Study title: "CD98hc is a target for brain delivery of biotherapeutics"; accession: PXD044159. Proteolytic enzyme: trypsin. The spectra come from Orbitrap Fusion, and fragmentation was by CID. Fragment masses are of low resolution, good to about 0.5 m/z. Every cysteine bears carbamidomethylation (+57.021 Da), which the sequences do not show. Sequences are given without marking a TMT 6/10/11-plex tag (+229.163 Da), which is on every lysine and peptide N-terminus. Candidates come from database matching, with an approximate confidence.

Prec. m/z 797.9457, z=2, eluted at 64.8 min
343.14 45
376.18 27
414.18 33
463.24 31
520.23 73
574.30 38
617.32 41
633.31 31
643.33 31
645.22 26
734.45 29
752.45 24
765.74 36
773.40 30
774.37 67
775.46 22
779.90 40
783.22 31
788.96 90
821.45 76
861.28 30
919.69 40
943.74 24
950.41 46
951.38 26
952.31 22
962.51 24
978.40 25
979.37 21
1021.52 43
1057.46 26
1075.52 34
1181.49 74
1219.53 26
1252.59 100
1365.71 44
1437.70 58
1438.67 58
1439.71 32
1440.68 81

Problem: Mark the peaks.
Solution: 343.14 -> b1, 376.18 -> y1, 414.18 -> b2, 463.24 -> y2, 520.23 -> y3, 574.30 -> b3, 617.32 -> a4, 633.31 -> y4, 645.22 -> b4, 734.45 -> y5, 774.37 -> b5, 775.46 -> b5 isotope, 788.96 -> prec-H2O 2+, 821.45 -> y6, 861.28 -> b6, 950.41 -> y7, 951.38 -> y7 isotope, 962.51 -> b7, 1021.52 -> y8, 1057.46 -> b8-H2O, 1075.52 -> b8, 1181.49 -> y9, 1219.53 -> b10, 1252.59 -> y10

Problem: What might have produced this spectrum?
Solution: LACAESTLGSK [confident, 99%]

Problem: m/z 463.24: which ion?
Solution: mz=463.24; ion=y2; description=the last 2 residues (SK), charge 1+

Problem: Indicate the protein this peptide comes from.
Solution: Nesprin-1 (SYNE1, Q8NF91), residues 2647 to 2657.

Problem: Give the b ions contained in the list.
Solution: b1, b2, b3, b4, b5, b6, b7, b8 and b10.